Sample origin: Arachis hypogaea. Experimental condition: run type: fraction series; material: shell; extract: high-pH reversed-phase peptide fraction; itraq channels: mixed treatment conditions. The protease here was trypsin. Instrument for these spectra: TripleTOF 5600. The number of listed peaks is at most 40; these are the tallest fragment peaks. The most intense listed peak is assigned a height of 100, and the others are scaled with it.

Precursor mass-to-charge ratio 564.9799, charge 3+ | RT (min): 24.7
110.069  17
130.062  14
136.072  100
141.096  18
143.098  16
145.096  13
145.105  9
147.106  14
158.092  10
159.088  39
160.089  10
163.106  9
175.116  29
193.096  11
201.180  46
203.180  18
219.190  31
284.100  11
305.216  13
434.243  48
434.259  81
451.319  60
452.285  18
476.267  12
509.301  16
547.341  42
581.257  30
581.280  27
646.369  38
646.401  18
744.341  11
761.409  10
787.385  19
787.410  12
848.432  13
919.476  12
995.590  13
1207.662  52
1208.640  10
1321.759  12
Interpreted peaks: 175.116 -> y1+ +R, 476.267 -> y4+ +MVA, 646.369 -> y6+ +GI, 761.409 -> y7+ +D, 848.432 -> y8+ +S, 919.476 -> y9+ +A, 434.259 -> b1+ +[+304.2054]-E, 547.341 -> b2+ +I, 646.401 -> b3+ +V, 158.092 -> y1-NH3+, 305.216 -> cleaved tag
Candidate: [+304.2054]-EIVQASDGIMVAR, secure
Mass error: -0.3 ppm | Intensity explained: 28% | Bonds covered: 9 of 12 | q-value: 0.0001 | Order taken from the database: G8-I9, M10-A12